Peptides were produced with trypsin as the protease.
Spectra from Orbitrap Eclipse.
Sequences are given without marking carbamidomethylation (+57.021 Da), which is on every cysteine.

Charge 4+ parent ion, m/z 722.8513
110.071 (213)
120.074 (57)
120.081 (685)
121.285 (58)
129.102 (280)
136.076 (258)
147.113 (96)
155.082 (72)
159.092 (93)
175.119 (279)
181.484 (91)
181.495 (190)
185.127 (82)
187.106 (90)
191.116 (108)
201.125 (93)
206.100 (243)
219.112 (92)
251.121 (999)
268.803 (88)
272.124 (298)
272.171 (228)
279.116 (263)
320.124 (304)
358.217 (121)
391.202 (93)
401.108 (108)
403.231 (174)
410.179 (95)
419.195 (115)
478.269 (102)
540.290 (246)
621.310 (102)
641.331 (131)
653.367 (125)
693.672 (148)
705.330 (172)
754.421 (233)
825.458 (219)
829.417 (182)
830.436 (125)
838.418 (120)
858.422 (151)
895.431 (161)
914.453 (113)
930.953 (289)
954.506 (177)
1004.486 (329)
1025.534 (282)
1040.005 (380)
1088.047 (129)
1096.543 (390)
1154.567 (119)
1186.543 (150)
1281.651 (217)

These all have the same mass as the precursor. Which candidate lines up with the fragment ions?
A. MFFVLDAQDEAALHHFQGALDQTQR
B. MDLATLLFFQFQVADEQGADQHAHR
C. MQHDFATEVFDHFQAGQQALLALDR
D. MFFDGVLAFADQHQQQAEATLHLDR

The answer is D, MFFDGVLAFADQHQQQAEATLHLDR.

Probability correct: 99%
Fragment annotation:
  110.071 immonium H
  120.081 immonium F
  175.119 y1
  185.127 internal LA
  191.116 internal AF-CO
  219.112 internal AF
  251.121 a2
  272.124 internal DGV
  279.116 b2
  320.124 internal FDG
  403.231 y3
  419.195 internal FDGV
  540.290 y4
  641.331 y11²⁺
  653.367 y5
  693.672 y18³⁺
  754.421 y6
  825.458 y7
  895.431 y15²⁺
  930.953 y16²⁺
  954.506 y8
  1004.486 y17²⁺
  1025.534 y9
  1040.005 y18²⁺
  1096.543 y19²⁺
  1281.651 y11